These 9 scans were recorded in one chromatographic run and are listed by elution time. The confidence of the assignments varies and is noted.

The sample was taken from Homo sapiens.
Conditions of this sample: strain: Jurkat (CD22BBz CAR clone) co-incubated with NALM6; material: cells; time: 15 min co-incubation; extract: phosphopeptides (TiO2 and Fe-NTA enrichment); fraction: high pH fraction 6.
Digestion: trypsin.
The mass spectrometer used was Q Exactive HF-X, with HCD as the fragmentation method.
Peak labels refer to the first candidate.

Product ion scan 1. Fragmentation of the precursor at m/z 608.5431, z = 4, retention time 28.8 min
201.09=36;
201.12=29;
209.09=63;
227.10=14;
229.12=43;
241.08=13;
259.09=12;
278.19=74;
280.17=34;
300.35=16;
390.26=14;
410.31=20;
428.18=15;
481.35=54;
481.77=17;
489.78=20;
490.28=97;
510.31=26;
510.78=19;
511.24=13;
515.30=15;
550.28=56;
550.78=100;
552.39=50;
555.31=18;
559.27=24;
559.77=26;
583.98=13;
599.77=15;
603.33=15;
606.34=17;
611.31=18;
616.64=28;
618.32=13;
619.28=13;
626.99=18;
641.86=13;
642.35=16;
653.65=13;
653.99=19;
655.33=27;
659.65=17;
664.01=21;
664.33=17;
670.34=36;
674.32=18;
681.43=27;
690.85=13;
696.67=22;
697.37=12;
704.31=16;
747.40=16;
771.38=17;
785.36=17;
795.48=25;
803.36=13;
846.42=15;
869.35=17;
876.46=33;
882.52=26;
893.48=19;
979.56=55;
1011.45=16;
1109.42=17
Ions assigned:
- y2 +PR[Label:13C(6)], 278.19
- y3 +K[Label:2H(4)], 410.31
- y4 +A, 481.35
- y5 +A, 552.39
- y6 +E, 681.43
- y7 +N, 795.48
- y9 +PS, 979.56
- y9^2, 490.28
- y11^2 +PE, 603.33
- y16^3, 616.64
- y17^3 +E, 659.65
- b2 +EP, 227.10
- y9-17^2, 481.77
- b2-18, 209.09
Plausible peptides:
  EPVEETDR[Label:13C(6)]PS[Phospho]PEPSNEAAK[Label:2H(4)]PR[Label:13C(6)] 0.80
  EPVEET[Phospho]DR[Label:13C(6)]PSPEPSNEAAK[Label:2H(4)]PR[Label:13C(6)] 0.15
The peaks do not settle the modification site.
Species: Homo sapiens; Measured neutral mass: 2430.143 Da

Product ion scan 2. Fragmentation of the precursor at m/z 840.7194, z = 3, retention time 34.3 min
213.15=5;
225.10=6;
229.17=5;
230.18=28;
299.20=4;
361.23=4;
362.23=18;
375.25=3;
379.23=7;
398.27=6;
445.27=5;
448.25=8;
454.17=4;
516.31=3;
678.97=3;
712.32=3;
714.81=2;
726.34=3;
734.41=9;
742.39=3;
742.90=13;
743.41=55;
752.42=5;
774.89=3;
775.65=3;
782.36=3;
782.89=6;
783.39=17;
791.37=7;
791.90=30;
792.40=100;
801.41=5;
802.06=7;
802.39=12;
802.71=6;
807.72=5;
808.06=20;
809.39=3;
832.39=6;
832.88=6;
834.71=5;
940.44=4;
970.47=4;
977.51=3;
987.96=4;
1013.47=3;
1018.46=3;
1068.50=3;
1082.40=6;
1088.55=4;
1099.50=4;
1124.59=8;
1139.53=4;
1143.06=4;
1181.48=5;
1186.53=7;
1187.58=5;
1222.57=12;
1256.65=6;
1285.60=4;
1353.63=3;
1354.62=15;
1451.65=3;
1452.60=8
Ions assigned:
- y3 +PMK[Label:2H(4)], 379.23
- y8, 977.51
- b2 +HS, 225.10
- b4 +DN, 454.17
- b10, 1082.40
- b11 +V, 1181.48
- b13^2 +K[Label:2H(4)]D, 714.81
- b18^2, 987.96
- y4-98, 448.25
- y20-18^2, 1139.53
- y21-98^2, 1143.06
- p-98^3, 808.06
- p-18^3, 834.71
Plausible peptides:
  HSDNPSEEGEVK[Label:2H(4)]DDGLEK[Label:2H(4)]S[Phospho]PMK[Label:2H(4)] 0.90
Calculated monoisotopic mass: 2519.1276 Da; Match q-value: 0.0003; Species: Homo sapiens; Measured neutral mass: 2519.136 Da; Residues whose order the peaks leave open: H1-S2, D3-N4, P5-E10, K12-D13, G15-K18, P20-K22

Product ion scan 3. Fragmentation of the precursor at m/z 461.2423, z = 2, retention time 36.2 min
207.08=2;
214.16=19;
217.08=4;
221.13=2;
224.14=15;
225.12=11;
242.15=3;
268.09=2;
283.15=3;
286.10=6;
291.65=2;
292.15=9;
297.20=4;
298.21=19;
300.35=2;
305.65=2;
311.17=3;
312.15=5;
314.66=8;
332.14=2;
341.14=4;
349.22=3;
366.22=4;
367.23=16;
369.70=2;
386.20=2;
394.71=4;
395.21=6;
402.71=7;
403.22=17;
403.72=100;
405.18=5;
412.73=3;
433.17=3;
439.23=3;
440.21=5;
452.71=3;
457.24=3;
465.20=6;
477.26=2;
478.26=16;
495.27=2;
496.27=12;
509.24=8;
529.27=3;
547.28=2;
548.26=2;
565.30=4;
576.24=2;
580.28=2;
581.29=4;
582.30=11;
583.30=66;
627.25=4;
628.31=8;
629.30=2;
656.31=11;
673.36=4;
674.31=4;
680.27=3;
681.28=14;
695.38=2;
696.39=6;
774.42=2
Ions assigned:
- y5, 673.36
- y6 +T, 774.42
- a2, 221.13
Plausible peptides:
  FTTYEVR[Label:13C(6)] 0.30
Measured neutral mass: 920.470 Da

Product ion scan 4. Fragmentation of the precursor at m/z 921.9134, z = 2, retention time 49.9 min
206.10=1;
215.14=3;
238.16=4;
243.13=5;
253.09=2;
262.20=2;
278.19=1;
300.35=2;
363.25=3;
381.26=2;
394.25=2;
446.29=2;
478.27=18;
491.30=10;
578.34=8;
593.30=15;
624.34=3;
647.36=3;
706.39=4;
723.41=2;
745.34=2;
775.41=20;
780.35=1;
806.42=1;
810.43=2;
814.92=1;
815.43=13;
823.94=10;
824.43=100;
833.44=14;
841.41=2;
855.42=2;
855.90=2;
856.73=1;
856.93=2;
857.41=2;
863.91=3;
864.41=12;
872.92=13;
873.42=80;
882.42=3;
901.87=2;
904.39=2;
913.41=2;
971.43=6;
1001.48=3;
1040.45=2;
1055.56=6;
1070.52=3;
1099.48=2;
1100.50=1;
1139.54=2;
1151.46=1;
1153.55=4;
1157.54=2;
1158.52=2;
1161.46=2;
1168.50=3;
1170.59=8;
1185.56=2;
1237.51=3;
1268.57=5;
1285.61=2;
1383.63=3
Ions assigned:
- y2 +GR[Label:13C(6)], 238.16
- y4 +GV, 394.25
- y5 +P, 491.30
- y6 +S, 578.34
- y7 +S[Phospho], 745.34
- y9 +PE, 971.43
- b2 +R[Label:13C(6)]V, 262.20
- b3 +T, 363.25
- y7-98, 647.36
- y10-98, 1040.45
- y11-98, 1153.55
- y12-98, 1268.57
- p-17^2, 913.41
Plausible peptides:
  R[Label:13C(6)]VTNDIS[Phospho]PES[Phospho]SPGVGR[Label:13C(6)] 0.80
  R[Label:13C(6)]VTNDIS[Phospho]PESS[Phospho]PGVGR[Label:13C(6)] 0.05
The peaks do not settle the modification site.
Species: Homo sapiens; Measured neutral mass: 1841.812 Da

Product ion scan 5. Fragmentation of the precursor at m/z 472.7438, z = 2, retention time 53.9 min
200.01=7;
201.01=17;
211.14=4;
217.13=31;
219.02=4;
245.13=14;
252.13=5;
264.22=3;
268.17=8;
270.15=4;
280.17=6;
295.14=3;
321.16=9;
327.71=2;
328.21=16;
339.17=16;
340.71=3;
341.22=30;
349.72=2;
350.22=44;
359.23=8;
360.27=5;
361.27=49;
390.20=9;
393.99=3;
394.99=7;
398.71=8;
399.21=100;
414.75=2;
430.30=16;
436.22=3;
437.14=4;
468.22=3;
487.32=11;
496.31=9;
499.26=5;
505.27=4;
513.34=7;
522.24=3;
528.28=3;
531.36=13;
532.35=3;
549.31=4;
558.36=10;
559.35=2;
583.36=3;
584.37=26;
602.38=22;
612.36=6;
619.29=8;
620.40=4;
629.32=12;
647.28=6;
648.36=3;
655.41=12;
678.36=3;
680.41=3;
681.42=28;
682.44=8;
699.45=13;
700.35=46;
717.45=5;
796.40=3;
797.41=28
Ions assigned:
- y2 +LK[Label:2H(4)], 264.22
- y3 +P, 361.27
- y4 +S[Phospho], 528.28
- y5 +T, 629.32
- y6 +A, 700.35
- y7 +P, 797.41
- y7^2, 399.21
- b2 +FP, 245.13
- y4-98, 430.30
- y6-98, 602.38
- y7-98^2, 350.22
- y7-18^2, 390.20
- a2, 217.13
- int PL, 211.14
- int PAT-18, 252.13
- int PAT, 270.15
- int PATS[Phospho], 437.14
- int PATS[Phospho]PL, 647.28
Plausible peptides:
  FPATS[Phospho]PLK[Label:2H(4)] 0.99
Calculated monoisotopic mass: 943.4718 Da; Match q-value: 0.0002; Species: Homo sapiens; Measured neutral mass: 943.473 Da; Residues whose order the peaks leave open: L7-K8

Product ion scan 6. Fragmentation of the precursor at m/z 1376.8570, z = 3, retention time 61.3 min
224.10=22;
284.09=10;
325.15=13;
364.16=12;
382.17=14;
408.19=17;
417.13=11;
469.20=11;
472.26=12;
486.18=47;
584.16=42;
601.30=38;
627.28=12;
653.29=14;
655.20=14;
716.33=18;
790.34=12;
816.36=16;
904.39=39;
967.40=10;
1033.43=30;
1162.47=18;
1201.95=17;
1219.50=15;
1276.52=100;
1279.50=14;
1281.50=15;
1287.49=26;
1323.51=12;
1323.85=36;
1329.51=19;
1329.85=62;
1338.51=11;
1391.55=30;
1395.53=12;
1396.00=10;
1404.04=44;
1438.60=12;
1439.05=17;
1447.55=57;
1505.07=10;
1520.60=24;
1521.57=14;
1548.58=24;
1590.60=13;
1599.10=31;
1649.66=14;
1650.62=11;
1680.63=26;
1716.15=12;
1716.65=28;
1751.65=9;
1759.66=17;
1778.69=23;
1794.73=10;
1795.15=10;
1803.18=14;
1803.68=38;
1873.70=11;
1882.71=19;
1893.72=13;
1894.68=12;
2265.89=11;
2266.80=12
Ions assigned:
- y3 +QYR[Label:13C(6)], 472.26
- y4 +E, 601.30
- y5 +D, 716.33
- y7 +GM, 904.39
- y8 +E, 1033.43
- y9 +E, 1162.47
- y10 +G, 1219.50
- y11 +G, 1276.52
- y12 +D, 1391.55
- y13 +E, 1520.60
- y15 +EE, 1778.69
- y16 +D, 1893.72
- y20^2, 1201.95
- y24^2, 1404.04
- y25^2 +S, 1447.55
- y26^2 +D, 1505.07
- y28^2 +TS, 1599.10
- y29^2 +Y, 1680.63
- y30^2 +A, 1716.15
- y31^2 +S, 1759.66
- y32^2 +S, 1803.18
- y35^3 +PGT, 1287.49
- y24-17^2, 1395.53
- y25-17^2, 1439.05
- y28-17^2, 1590.60
- y34-17^2, 1873.70
- b4-98, 325.15
- y30^2 M+1, 1716.65
- y32^2 M+1, 1803.68
Plausible peptides:
  TS[Phospho]PGTSSAYTSDSPGSYHNEEDEEEDGGEEGMDEQYR[Label:13C(6)] 0.90
  T[Phospho]SPGTSSAYTSDSPGSYHNEEDEEEDGGEEGMDEQYR[Label:13C(6)] 0.05
The peaks do not settle the modification site.
Calculated monoisotopic mass: 4127.5227 Da; Species: Homo sapiens; Measured neutral mass: 4127.549 Da; Residues whose order the peaks leave open: T1-S2, P3-T5, T10-S11, P14-Y17, H18-E21, G31-M32, Q35-R37

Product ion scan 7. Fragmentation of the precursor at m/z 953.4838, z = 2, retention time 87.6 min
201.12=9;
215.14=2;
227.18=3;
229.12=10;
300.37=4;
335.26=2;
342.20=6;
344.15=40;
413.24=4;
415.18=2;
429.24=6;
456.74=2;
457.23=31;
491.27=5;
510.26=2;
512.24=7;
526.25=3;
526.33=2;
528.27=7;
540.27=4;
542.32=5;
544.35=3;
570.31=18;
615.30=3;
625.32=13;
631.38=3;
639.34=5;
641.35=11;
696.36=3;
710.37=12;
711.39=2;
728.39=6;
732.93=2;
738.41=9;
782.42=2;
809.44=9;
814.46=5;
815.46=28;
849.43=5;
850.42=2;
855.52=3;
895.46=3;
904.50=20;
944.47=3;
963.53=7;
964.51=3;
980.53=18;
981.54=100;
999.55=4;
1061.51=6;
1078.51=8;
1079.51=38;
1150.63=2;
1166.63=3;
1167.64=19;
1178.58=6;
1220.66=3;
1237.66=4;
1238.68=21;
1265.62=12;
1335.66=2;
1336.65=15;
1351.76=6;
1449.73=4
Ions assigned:
- y5, 544.35
- y6 +S, 631.38
- y8 +PS, 815.46
- y10 +PS[Phospho], 1079.51
- y10^2, 540.27
- y11 +V, 1178.58
- y12 +S, 1265.62
- y13 +A, 1336.65
- y14 +L, 1449.73
- b2 +DL, 229.12
- b3 +D, 344.15
- b4 +L, 457.23
- b5 +L, 570.31
- b6 +A, 641.35
- b7 +S, 728.39
- y5-18, 526.33
- y10-98, 981.54
- y10-18, 1061.51
- y10-98^2, 491.27
- y12-98, 1167.64
- y13-98, 1238.68
- y14-98, 1351.76
- y15-98^2, 732.93
- b7-18, 710.37
- b8-18, 809.44
- a2, 201.12
- a4, 429.24
- a5, 542.32
- p-98^2, 904.50
- int LL, 227.18
- int LDL, 342.20
- int DLLA, 413.24
Plausible peptides:
  DLDLLASVPS[Phospho]PSSSGSR[Label:13C(6)]K[Label:2H(4)] 0.98
Calculated monoisotopic mass: 1904.9490 Da; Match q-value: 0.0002; Species: Homo sapiens; Measured neutral mass: 1904.953 Da; Residues whose order the peaks leave open: D1-L2, P9-S10, P11-S12, S14-K18

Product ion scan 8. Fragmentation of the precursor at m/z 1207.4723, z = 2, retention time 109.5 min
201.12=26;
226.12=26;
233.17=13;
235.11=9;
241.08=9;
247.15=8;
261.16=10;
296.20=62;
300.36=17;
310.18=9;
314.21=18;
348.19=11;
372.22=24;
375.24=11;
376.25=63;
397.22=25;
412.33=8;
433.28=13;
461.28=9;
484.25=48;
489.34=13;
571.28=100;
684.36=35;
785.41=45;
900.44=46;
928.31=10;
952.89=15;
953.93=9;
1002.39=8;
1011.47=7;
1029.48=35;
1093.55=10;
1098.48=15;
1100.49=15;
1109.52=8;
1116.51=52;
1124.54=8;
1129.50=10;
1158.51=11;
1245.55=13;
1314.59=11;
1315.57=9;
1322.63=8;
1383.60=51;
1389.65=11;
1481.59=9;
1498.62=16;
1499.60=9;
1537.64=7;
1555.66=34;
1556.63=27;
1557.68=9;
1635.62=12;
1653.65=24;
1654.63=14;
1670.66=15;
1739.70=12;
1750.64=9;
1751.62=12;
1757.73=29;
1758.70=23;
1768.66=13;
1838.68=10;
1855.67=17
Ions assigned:
- y2 +ER[Label:13C(6)], 310.18
- y3 +S, 397.22
- y4 +S, 484.25
- y5 +S, 571.28
- y6 +L, 684.36
- y7 +T, 785.41
- y8 +D, 900.44
- y9 +E, 1029.48
- y10 +S, 1116.51
- y11 +E, 1245.55
- y15, 1751.62
- b2 +LS, 201.12
- b3 +L, 314.21
- b4 +F, 461.28
- b9, 1002.39
- y9-18, 1011.47
- y12-98, 1314.59
- y13-98, 1481.59
- y16-98, 1768.66
- y17-98, 1855.67
- b3-18, 296.20
- a4, 433.28
- int LF-28, 233.17
- int FS, 235.11
- int LF, 261.16
- int SLF, 348.19
Plausible peptides:
  LSLFSDGDS[Phospho]S[Phospho]ESEDTLSSSER[Label:13C(6)] 0.85
  LSLFS[Phospho]DGDSS[Phospho]ESEDTLSSSER[Label:13C(6)] 0.10
The peaks do not settle the modification site.
Calculated monoisotopic mass: 2412.9191 Da; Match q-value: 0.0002; Species: Homo sapiens; Measured neutral mass: 2412.930 Da; Residues whose order the peaks leave open: L1-S2, S5-D6, G7-S9, E20-R21

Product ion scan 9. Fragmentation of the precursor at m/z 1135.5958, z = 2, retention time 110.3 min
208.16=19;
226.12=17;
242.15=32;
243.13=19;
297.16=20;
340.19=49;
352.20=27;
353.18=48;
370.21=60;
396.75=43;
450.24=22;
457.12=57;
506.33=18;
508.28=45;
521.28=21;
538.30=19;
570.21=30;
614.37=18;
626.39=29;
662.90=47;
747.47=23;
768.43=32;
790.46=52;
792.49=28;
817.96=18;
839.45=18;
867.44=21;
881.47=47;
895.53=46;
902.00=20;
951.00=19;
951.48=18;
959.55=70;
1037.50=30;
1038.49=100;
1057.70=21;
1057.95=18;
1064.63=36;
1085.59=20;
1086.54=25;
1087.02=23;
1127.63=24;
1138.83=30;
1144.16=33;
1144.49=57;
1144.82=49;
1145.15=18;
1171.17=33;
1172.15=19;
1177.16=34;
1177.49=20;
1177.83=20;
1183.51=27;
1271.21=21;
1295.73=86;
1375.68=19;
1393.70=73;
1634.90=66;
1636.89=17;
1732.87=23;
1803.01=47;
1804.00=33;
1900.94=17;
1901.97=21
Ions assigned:
- y2 +GK[Label:2H(4)], 208.16
- y6, 506.33
- y9 +AGL, 747.47
- y11 +PD, 959.55
- y15, 1393.70
- y18 +PLE, 1732.87
- y20^2 +PA, 951.00
- b2 +QL, 242.15
- b3 +Q, 370.21
- b5 +PA, 538.30
- y13-98, 1085.59
- y15-98, 1295.73
- y15-18, 1375.68
- y18-98, 1634.90
- y18-98^2, 817.96
- y20-98, 1803.01
- y20-98^2, 902.00
- b3-18, 352.20
- b3-17, 353.18
- b4-17, 450.24
- b5-17, 521.28
- b11-17, 1127.63
- int QPA, 297.16
- int PLE, 340.19
- int PAPLE, 508.28
Plausible peptides:
  QLQPAPLEPLGS[Phospho]PDAGLGAAVGK[Label:2H(4)] 0.90
Calculated monoisotopic mass: 2269.1657 Da; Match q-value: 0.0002; Species: Homo sapiens; Measured neutral mass: 2269.177 Da; Residues whose order the peaks leave open: Q1-L2, P4-A5, P6-E8, P9-S12, P13-D14, A15-L17, G18-V21, G22-K23